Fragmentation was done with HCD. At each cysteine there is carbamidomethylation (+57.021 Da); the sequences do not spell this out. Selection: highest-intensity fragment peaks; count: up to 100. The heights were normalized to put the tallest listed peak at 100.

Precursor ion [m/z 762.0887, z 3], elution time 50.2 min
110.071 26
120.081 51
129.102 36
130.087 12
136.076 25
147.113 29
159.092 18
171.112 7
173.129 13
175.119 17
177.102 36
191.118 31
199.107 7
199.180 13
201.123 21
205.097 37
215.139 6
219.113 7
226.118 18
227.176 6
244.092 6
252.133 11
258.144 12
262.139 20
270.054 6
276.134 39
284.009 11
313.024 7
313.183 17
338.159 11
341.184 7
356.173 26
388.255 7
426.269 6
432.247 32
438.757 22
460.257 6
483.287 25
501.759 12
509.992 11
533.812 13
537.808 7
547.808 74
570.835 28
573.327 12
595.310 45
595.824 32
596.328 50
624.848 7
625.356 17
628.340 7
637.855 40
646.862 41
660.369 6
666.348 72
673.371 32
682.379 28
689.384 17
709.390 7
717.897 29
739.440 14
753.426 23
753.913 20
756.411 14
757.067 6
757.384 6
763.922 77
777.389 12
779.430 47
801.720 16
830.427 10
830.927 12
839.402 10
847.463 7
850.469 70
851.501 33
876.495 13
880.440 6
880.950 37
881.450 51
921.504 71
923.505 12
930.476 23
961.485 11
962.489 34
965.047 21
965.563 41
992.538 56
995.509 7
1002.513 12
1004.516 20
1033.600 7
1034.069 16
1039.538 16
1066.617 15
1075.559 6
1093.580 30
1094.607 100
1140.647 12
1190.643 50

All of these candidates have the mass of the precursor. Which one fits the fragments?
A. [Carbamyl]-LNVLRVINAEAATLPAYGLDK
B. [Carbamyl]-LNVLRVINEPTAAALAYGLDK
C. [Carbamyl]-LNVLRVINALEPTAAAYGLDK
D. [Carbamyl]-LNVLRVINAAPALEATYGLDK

B, peptide [Carbamyl]-LNVLRVINEPTAAALAYGLDK.

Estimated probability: 90%
Peak annotations: y6 (666.348) | y9 (921.504) | y8 (850.469) | y10 (992.538) | y12 (1190.643) | y7 (779.430) | y5 (595.310) | b11++ (646.862) | b11-H2O++ (637.855) | a1 (129.102) | y4 (432.247) | y12++ (595.824) | b12-H2O++ (673.371) | y11 (1093.580) | b13++ (717.897) | y1 (147.113) | b12++ (682.379) | b4 (483.287) | immonium Y (136.076) | b14++ (753.426) | y2 (262.139) | precursor-NH3+++ (756.411) | y1-NH3 (130.087) | internal PTAA (341.184) | b13-NH3++ (709.390) | b7++ (426.269) | y11-H2O (1075.559)